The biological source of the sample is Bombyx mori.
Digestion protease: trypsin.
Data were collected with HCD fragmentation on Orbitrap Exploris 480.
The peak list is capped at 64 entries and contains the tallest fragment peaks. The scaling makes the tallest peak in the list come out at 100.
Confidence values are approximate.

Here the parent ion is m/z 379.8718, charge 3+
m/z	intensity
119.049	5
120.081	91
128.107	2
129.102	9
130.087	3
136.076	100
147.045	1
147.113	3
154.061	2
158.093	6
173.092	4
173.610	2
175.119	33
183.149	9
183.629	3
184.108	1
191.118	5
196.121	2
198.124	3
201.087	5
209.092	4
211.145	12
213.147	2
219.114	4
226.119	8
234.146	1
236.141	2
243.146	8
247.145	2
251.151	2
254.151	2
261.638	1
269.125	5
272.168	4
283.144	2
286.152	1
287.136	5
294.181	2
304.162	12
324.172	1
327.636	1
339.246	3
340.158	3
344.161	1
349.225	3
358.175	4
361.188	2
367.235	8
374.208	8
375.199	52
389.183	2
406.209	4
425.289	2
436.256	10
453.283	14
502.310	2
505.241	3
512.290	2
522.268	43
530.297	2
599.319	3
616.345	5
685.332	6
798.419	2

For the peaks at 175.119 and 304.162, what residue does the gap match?
Subtraction gives 129.043, which matches the residue mass of glutamate (E) (129.043).

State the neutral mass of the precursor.
1136.594 Da. Working: subtract the proton mass 1.00728 from the m/z, then multiply by 3.

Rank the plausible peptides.
NKPLYFAER
Probability: 99%
Next best: n/a

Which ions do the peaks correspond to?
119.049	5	?
120.081	91	imm F
128.107	2	?
129.102	9	?
130.087	3	?
136.076	100	imm Y
147.045	1	?
147.113	3	?
154.061	2	?
158.093	6	y(1)-NH3
173.092	4	AE-CO internal
173.610	2	?
175.119	33	y(1)
183.149	9	PL-CO internal
183.629	3	?
184.108	1	?
191.118	5	FA-CO internal
196.121	2	?
198.124	3	?
201.087	5	AE internal
209.092	4	?
211.145	12	PL internal
213.147	2	?
219.114	4	FA internal
226.119	8	b(2)-NH3
234.146	1	?
236.141	2	?
243.146	8	b(2)
247.145	2	?
251.151	2	?
254.151	2	?
261.638	1	y(4)(2+)
269.125	5	?
272.168	4	?
283.144	2	?
286.152	1	y(2)-H2O
287.136	5	y(2)-NH3
294.181	2	?
304.162	12	y(2)
324.172	1	?
327.636	1	?
339.246	3	?
340.158	3	?
344.161	1	?
349.225	3	?
358.175	4	y(3)-NH3
361.188	2	?
367.235	8	?
374.208	8	PLY internal
375.199	52	y(3)
389.183	2	?
406.209	4	?
425.289	2	a(4)
436.256	10	b(4)-NH3
453.283	14	b(4)
502.310	2	?
505.241	3	y(4)-NH3
512.290	2	y(8)(2+)
522.268	43	y(4)
530.297	2	?
599.319	3	b(5)-NH3
616.345	5	b(5)
685.332	6	y(5)
798.419	2	y(6)

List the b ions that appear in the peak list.
b2, b4 and b5.

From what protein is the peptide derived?
Annexin (Anxb13, Q8WPH0), residues 413 to 421.

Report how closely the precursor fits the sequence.
The m/z calculates to 379.8732, so the error is -3.7 ppm.

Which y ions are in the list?
y1, y2, y3, y4, y5, y6 and y8.